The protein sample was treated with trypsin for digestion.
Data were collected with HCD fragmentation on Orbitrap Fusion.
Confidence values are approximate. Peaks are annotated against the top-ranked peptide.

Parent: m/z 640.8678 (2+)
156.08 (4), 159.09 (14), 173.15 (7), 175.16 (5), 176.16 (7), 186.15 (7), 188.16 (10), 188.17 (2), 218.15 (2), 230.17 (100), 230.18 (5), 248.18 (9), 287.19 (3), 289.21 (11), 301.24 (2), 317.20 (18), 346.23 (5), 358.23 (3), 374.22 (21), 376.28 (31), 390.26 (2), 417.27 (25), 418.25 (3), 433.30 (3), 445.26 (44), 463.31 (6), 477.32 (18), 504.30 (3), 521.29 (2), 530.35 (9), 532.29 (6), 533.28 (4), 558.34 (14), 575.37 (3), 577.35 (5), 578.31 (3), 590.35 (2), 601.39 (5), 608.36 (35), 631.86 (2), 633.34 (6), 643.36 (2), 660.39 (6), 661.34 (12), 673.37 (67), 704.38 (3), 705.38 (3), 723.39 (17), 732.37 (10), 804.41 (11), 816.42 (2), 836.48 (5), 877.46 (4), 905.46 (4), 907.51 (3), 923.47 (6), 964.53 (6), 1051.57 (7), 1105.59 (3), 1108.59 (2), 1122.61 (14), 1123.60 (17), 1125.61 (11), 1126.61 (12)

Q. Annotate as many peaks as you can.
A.
ion	m/z
intact tag	230.17
a1+	289.21
b1+	317.20
a2+	346.23
b2+	374.22
y1+	376.28
a3+	417.27
b3+	445.26
y2+	477.32
a4+	530.35
b4+	558.34
y3-H2O+	590.35
y3+	608.36
prec-H2O++	631.86
b5+	673.37
y4-H2O+	705.38
y4+	723.39
b6+	804.41
y5+	836.48
a7+	877.46
b7+	905.46
y6+	907.51
y7+	964.53

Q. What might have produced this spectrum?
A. [+229.1629]-SGAIDMTK[+229.1629] (confidence 0.99)
Another precursor seems to contribute: [+229.1629]-STNEAM[+15.9949]EWM[+15.9949]NSK[+229.1629]/3 at m/z 639.97, with b2+ 418.25, y2+ 463.31, b3+ 532.29, y3+ 577.35, b4+ 661.34, b5+ 732.37